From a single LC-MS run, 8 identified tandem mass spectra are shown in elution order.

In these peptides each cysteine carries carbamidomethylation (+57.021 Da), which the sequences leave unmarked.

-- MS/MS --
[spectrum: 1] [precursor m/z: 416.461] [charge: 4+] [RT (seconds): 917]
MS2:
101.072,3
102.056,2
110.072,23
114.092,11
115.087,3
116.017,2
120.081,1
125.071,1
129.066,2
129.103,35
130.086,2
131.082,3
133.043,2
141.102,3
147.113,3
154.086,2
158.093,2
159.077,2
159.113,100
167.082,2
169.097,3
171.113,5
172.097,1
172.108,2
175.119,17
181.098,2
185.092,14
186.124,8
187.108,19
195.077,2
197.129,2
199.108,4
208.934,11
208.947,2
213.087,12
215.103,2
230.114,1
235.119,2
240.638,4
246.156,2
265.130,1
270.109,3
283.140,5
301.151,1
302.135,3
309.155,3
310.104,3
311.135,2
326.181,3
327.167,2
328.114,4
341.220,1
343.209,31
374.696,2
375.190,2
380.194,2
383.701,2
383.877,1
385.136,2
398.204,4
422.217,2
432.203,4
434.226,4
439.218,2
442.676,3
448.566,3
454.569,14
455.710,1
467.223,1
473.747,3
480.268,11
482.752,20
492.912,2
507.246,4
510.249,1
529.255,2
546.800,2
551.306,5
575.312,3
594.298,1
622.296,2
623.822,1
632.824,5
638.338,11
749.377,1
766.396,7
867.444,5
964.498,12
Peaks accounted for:
y1	175.119
y2	246.156
y3	343.209
y3²⁺	172.108
y4	480.268
y4²⁺	240.638
y5	551.306
y6	638.338
y7	766.396
y7²⁺	383.701
y8	867.444
y8²⁺	434.226
y9	964.498
y9²⁺	482.752
y10²⁺	546.800
y11²⁺	575.312
y11³⁺	383.877
y12²⁺	632.824
y12³⁺	422.217
y13³⁺	454.569
y14³⁺	492.912
b2	187.108
b3	302.135
y1-NH3	158.093
y3-NH3	326.181
y7-NH3	749.377
y7-H2O²⁺	374.696
y7-NH3²⁺	375.190
y9-H2O²⁺	473.747
y12-H2O²⁺	623.822
b2-H2O	169.097
a2	159.113
SA-CO internal	131.082
SA internal	159.077
PT-CO internal	171.113
PT-H2O internal	181.098
DP-CO internal	185.092
GK internal	186.124
PT internal	199.108
DP internal	213.087
VD internal	215.103
TQ internal	230.114
HP internal	235.119
PDG internal	270.109
DGK internal	301.151
PTQ-H2O internal	309.155
PTQ internal	327.167
DPD internal	328.114
DPDG internal	385.136
PDGK internal	398.204
PTQSAH internal	622.296
Q immonium	101.072
H immonium	110.072
Suggested sequence: SVDPDGKPTQSAHPAR
Match confidence: almost certain

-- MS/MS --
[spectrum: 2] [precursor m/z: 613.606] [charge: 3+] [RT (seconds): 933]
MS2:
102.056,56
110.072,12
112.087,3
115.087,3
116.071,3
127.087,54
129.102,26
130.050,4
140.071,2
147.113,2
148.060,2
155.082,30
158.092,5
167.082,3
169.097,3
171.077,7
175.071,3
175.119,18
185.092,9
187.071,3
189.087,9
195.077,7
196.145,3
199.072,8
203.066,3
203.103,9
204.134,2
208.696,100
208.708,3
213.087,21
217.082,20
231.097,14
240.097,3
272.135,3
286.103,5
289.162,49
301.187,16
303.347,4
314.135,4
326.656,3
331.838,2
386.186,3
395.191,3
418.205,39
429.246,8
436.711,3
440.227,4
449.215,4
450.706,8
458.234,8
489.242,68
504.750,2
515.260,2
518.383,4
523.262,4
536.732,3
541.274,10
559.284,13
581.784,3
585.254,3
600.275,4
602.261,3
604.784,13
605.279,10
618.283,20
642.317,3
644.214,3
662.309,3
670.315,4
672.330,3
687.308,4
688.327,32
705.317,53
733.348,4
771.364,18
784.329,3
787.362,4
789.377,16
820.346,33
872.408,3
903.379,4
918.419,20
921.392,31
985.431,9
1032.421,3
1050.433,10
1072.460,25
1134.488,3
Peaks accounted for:
y1	175.119
y3	289.162
y4	418.205
y5	489.242
y6	618.283
y7	705.317
y8	820.346
y9	921.392
y10	1050.433
b6	458.234
b7	559.284
b8	688.327
b9	789.377
b9²⁺	395.191
b10	918.419
b12	1134.488
y1-NH3	158.092
y3-NH3	272.135
y6-H2O	600.275
y7-H2O	687.308
y9-H2O	903.379
y10-H2O	1032.421
b2-NH3	169.097
b6-H2O	440.227
b7-H2O	541.274
b8-H2O	670.315
b9-H2O	771.364
b9-H2O²⁺	386.186
b10-H2O²⁺	450.706
b13-H2O²⁺	602.261
DS-CO internal	175.071
TT-H2O internal	185.092
EG internal	187.071
TD-CO internal	189.087
TD-H2O internal	199.072
DS internal	203.066
TT internal	203.103
TE-H2O internal	213.087
TD internal	217.082
TE internal	231.097
E immonium	102.056
R-NH3 immonium	112.087
Suggested sequence: KGGGGTTETETDSEAEGGR
Match confidence: almost certain

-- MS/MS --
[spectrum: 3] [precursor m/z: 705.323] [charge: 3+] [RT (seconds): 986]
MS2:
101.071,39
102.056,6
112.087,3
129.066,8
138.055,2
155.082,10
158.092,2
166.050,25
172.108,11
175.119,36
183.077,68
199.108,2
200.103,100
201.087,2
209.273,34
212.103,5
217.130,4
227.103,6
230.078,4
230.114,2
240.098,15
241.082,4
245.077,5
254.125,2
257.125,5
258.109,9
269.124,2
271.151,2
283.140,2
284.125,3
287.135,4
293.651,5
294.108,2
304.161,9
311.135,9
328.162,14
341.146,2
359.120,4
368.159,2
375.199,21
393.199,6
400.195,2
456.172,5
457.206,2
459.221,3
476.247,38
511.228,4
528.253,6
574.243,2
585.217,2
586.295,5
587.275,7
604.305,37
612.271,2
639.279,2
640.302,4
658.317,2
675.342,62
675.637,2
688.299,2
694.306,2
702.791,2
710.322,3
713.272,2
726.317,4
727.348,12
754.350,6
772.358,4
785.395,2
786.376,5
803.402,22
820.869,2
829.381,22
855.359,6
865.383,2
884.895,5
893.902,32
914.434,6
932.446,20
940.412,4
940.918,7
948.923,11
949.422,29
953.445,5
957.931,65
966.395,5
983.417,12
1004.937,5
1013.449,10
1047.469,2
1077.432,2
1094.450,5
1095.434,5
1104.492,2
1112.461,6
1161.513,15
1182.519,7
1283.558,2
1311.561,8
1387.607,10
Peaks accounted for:
y1	175.119
y2	304.161
y3	375.199
y4	476.247
y5	604.305
y6	675.342
y7	803.402
y8	932.446
y9	1047.469
y10	1104.492
y11	1161.513
y13	1387.607
y13²⁺	694.306
y14²⁺	772.358
y15²⁺	829.381
y16²⁺	893.902
y17²⁺	957.931
b2	200.103
b3	328.162
b4	457.206
b6	727.348
b8	953.445
b11	1182.519
b12	1311.561
y1-NH3	158.092
y2-NH3	287.135
y4-NH3	459.221
y4-NH3²⁺	230.114
y5-H2O	586.295
y5-NH3	587.275
y5-H2O²⁺	293.651
y6-NH3	658.317
y7-H2O	785.395
y7-NH3	786.376
y7-H2O²⁺	393.199
y8-H2O	914.434
y15-NH3²⁺	820.869
y16-H2O²⁺	884.895
y17-H2O²⁺	948.923
y17-NH3²⁺	949.422
y18-NH3²⁺	1013.449
b2-NH3	183.077
b3-NH3	311.135
b6-NH3	710.322
a2	172.108
a12	1283.558
PE-CO internal	199.108
AE internal	201.087
PE internal	227.103
GGD internal	230.078
QE-H2O internal	240.098
DE internal	245.077
QQ internal	257.125
QE internal	258.109
NR internal	271.151
PEG internal	284.125
PEGG internal	341.146
EGGD internal	359.120
ENR internal	400.195
PEGGD internal	456.172
QENR internal	528.253
PEGGDE internal	585.217
Q immonium	101.071
E immonium	102.056
R-NH3 immonium	112.087
Suggested sequence: AQQENRPEGGDEQAQTAER
Match confidence: almost certain

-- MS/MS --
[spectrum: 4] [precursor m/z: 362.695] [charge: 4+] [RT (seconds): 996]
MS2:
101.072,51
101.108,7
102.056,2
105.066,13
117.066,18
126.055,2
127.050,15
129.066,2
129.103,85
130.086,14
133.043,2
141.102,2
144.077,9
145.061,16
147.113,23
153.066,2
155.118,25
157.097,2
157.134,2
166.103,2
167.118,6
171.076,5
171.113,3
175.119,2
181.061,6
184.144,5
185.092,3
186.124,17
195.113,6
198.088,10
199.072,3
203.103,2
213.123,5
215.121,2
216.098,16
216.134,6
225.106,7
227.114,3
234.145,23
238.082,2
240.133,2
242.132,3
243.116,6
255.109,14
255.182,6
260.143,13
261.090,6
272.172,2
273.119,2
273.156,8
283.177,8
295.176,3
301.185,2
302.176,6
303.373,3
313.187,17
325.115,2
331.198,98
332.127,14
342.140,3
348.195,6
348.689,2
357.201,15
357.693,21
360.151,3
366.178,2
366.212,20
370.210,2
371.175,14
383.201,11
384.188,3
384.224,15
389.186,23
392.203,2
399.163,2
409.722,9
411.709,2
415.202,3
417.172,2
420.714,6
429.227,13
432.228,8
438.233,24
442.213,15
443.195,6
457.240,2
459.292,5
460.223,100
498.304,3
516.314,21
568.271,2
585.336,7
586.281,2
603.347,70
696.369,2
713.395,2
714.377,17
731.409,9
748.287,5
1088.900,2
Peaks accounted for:
y1	147.113
y2	234.145
y3	331.198
y3²⁺	166.103
y4	459.292
y5	516.314
y6	603.347
y6²⁺	302.176
y7	731.409
y8²⁺	409.722
y9²⁺	438.233
b2	260.143
b3	389.186
b4	460.223
y1-H2O	129.103
y1-NH3	130.086
y2-H2O	216.134
y3-H2O	313.187
y3-H2O²⁺	157.097
y5-H2O	498.304
y6-H2O	585.336
y7-H2O	713.395
y7-NH3	714.377
y7-H2O²⁺	357.201
y7-NH3²⁺	357.693
y9-H2O²⁺	429.227
b2-H2O	242.132
b2-NH3	243.116
b3-H2O	371.175
b4-H2O	442.213
b4-NH3	443.195
a1	101.108
a4	432.228
GS-CO internal	117.066
GS-H2O internal	127.050
GS internal	145.061
LG internal	171.113
PS internal	185.092
GK internal	186.124
SQ-H2O internal	198.088
SQ internal	216.098
GSQ-H2O internal	255.109
ME internal	261.090
GSQ internal	273.119
SGK internal	273.156
GKP internal	283.177
MEA internal	332.127
GSQS internal	360.151
SGKP internal	370.210
Q immonium	101.072
E immonium	102.056
Suggested sequence: KMEALGSQSGKPSK
Match confidence: almost certain

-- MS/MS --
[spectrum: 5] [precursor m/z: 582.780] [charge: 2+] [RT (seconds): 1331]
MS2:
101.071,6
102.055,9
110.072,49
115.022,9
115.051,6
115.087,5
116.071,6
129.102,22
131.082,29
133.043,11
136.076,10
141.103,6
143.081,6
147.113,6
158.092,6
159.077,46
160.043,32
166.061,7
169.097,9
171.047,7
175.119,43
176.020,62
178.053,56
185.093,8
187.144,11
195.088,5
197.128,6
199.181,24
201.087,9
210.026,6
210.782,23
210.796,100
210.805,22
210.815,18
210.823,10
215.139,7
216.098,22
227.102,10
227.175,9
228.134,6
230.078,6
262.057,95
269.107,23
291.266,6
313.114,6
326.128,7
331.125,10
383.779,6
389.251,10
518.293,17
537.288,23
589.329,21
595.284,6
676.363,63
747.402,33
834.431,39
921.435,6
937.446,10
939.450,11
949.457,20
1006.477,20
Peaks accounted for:
y1	175.119
y3	389.251
y4	518.293
y5	589.329
y6	676.363
y7	747.402
y8	834.431
y9	949.457
y10	1006.477
b2	159.077
b3	216.098
b4	331.125
y1-NH3	158.092
b4-H2O	313.114
a2	131.082
GGD internal	230.078
E immonium	102.055
Suggested sequence: TGGDSASAELTR
Match confidence: almost certain

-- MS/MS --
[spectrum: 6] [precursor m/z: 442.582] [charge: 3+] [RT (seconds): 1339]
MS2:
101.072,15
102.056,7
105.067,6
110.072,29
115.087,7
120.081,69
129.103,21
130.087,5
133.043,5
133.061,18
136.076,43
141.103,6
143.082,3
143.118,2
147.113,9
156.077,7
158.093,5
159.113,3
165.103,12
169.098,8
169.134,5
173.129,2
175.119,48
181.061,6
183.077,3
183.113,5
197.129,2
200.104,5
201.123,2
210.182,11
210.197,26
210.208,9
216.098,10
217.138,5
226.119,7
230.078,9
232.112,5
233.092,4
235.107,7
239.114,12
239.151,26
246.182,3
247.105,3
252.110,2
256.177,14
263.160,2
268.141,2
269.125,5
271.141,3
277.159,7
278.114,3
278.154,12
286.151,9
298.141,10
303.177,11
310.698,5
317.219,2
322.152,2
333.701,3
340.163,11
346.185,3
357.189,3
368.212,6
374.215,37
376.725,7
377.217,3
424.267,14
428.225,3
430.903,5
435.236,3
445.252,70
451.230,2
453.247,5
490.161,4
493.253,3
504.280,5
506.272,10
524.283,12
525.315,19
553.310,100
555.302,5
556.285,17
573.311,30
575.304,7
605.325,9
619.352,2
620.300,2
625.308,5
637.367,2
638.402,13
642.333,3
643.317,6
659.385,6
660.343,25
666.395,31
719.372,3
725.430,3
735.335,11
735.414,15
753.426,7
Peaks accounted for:
y1	175.119
y2	303.177
y3	374.215
y4	445.252
y5	573.311
y6	660.343
b2	256.177
b4	424.267
b5	553.310
b5²⁺	277.159
b6	666.395
b6²⁺	333.701
b7	753.426
b7²⁺	377.217
y1-NH3	158.093
y2-NH3	286.151
y3-NH3	357.189
y4-NH3	428.225
y5-NH3	556.285
y6-H2O	642.333
y6-NH3	643.317
y11-NH3²⁺	605.325
b2-NH3	239.151
b7-H2O	735.414
b7-H2O²⁺	368.212
a5	525.315
a6	638.402
a7	725.430
AA-CO internal	115.087
PA-CO internal	141.103
AA internal	143.082
PA internal	169.098
LS-CO internal	173.129
LS-H2O internal	183.113
QA internal	200.104
LS internal	201.123
SQ internal	216.098
QAA internal	271.141
PAE internal	298.141
Q immonium	101.072
E immonium	102.056
Suggested sequence: VRPAELSQAAQR
Match confidence: almost certain

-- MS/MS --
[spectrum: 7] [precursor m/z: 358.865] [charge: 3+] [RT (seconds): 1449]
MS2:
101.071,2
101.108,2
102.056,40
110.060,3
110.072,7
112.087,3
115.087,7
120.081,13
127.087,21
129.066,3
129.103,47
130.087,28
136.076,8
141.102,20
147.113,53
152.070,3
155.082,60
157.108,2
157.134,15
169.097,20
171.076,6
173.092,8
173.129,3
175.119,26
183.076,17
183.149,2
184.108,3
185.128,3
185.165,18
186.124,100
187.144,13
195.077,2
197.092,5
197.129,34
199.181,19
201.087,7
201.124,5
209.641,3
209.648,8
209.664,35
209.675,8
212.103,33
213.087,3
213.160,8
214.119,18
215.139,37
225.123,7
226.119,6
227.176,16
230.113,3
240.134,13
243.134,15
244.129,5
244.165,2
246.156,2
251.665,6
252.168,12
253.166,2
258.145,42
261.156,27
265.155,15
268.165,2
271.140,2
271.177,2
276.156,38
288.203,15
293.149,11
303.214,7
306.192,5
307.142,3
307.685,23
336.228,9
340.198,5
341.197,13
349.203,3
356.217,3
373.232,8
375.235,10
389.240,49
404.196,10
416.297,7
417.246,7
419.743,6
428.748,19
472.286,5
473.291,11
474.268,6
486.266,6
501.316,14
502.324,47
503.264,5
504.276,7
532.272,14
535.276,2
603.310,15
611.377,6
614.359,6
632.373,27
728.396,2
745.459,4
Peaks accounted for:
y1	147.113
y2	303.214
y3	416.297
y4²⁺	252.168
y5	632.373
y6	745.459
y6²⁺	373.232
b2	201.087
y1-H2O	129.103
y1-NH3	130.087
y5-H2O	614.359
y5-H2O²⁺	307.685
y7-H2O²⁺	428.748
b2-H2O	183.076
a1	102.056
a2	173.092
K immonium	101.108
R-NH3 immonium	112.087
Suggested sequence: EAELESLRK
Match confidence: almost certain

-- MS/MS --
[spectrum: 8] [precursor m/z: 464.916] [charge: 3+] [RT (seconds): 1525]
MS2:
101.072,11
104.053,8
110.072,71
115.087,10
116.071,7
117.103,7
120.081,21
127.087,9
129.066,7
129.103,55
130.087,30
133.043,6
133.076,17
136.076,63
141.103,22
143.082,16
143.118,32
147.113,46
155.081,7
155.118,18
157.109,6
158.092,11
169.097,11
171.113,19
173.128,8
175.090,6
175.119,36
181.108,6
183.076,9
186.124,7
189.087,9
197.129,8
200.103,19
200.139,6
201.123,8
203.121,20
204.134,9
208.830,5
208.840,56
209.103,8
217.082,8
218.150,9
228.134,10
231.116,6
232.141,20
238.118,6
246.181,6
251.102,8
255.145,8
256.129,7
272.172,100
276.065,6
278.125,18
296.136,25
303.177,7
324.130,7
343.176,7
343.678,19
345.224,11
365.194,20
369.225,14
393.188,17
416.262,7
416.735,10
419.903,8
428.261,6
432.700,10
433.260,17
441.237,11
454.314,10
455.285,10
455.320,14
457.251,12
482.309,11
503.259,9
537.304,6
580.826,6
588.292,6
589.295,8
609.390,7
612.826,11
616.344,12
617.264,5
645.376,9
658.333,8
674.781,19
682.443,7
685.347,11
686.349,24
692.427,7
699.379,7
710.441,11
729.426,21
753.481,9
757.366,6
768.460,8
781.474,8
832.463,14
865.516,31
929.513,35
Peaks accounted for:
y1	147.113
y2	246.181
y7	832.463
y7²⁺	416.735
y8	929.513
y11²⁺	612.826
y12³⁺	441.237
b2	169.097
b3	256.129
b7	658.333
y1-H2O	129.103
y1-NH3	130.087
y7-CH4SO	768.460
y8-CH4SO	865.516
y11-CH4SO²⁺	580.826
b3-H2O	238.118
a2	141.103
a3	228.134
Q immonium	101.072
M immonium	104.053
H immonium	110.072
Suggested sequence: APSAHPPTLQM[Oxidation]VK
Match confidence: almost certain

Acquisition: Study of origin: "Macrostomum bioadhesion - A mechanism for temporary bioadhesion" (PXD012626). The sample comes from Macrostomum lignano. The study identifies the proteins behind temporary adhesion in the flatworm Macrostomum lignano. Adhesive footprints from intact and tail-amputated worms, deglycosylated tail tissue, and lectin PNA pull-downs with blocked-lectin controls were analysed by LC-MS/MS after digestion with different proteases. Sample conditions: strain: DV1; material: tail tissue; extract: deglycosylated. The protease used was trypsin. Setup: Q Exactive, HCD.